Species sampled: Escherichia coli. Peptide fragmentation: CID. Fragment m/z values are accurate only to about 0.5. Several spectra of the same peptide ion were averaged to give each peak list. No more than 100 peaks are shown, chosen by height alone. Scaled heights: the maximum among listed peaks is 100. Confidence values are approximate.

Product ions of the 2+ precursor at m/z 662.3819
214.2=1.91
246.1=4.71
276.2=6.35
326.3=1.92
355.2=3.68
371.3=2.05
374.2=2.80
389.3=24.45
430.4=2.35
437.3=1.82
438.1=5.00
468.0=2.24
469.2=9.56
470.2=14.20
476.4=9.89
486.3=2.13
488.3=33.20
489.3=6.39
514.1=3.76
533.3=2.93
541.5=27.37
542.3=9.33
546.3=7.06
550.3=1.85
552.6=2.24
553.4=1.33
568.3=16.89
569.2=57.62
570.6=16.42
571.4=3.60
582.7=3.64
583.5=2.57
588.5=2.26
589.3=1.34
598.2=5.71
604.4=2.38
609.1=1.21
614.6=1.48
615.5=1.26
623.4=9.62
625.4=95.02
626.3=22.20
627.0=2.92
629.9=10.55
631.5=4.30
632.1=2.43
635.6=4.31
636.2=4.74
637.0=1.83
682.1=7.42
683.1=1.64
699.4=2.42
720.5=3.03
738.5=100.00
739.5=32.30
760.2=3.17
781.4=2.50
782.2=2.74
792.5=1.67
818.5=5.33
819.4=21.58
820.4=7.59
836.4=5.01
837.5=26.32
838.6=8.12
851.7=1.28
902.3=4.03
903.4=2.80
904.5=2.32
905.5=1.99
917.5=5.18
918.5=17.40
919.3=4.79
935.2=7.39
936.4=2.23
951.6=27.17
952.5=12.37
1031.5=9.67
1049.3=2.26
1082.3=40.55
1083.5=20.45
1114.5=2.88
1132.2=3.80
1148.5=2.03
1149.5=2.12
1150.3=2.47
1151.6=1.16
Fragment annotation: y2 +TR at 276.2, y3 +I at 389.3, y4 +V at 488.3, y5 +H at 625.4, y6 +L at 738.5, y7 +V at 837.5, y8 +N at 951.6, y8²⁺ at 476.4, b6 at 699.4, b7 +H at 836.4, y3-H2O at 371.3, y6-H2O at 720.5, b3-H2O at 355.2, b4-H2O at 469.2, b4-NH3 at 470.2, b5-H2O at 568.3, b5-NH3 at 569.2, b7-H2O at 818.5, b7-NH3 at 819.4, b8-H2O at 917.5, b8-NH3 at 918.5, b9-NH3 at 1031.5, a2 at 214.2, y4 M+1 at 489.3, y5 M+1 at 626.3, y6 M+1 at 739.5, b7-NH3 M+1 at 820.4, y7 M+1 at 838.6, y8 M+1 at 952.5
Possible identities:
#1 QLMNVLHVITR (99%)
Chemical formula: C58H102N18O15S
Calculated monoisotopic mass: 1322.7493 Da
Intensity explained: 67%
Cleavages seen: 7 of 10
Protein match: Glycogen phosphorylase (glgP, P0AC86)
Species: Escherichia coli
Order not fixed by the main ion series: Q1-M3, T10-R11